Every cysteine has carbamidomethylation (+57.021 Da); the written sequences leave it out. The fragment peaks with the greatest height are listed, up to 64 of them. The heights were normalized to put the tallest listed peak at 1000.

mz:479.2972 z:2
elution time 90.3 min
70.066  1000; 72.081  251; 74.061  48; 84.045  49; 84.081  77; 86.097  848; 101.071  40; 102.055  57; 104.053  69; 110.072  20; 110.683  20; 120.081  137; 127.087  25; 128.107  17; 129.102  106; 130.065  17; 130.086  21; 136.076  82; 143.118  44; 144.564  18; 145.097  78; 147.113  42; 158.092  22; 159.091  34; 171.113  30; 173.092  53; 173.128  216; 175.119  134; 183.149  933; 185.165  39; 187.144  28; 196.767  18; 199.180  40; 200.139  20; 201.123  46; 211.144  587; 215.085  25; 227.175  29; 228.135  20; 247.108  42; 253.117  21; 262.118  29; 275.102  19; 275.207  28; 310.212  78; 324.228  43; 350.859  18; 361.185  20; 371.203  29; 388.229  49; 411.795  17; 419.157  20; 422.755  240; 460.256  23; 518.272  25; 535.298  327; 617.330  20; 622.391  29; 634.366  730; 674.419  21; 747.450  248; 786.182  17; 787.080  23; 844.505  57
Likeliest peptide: LPLVFNVR (confidence 0.65) or LPIVFNVR (confidence 0.30)
Observed mass: 956.580 Da
Peak identities, assuming the first:
  70.066 Imm-P
  72.081 Imm-V
  86.097 Imm-L/I
  120.081 Imm-F
  158.092 y1-NH3
  175.119 y1
  183.149 a2
  211.144 b2
  262.118 int. FN
  310.212 int. PLV
  324.228 b3
  361.185 int. VFN
  371.203 y3-NH3
  388.229 y3
  422.755 y7++
  460.256 int. VFNV
  518.272 y4-NH3
  535.298 y4
  634.366 y5
  747.450 y6
  844.505 y7

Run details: Sampled organism(s): Dicentrarchus labrax. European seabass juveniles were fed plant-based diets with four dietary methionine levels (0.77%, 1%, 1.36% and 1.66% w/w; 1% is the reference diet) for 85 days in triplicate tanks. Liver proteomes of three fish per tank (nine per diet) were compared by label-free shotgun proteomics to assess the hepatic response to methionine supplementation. Sample conditions: material: liver; time: 85 days of feeding. Digestion of the proteins employed trypsin. Instrument | Q Exactive.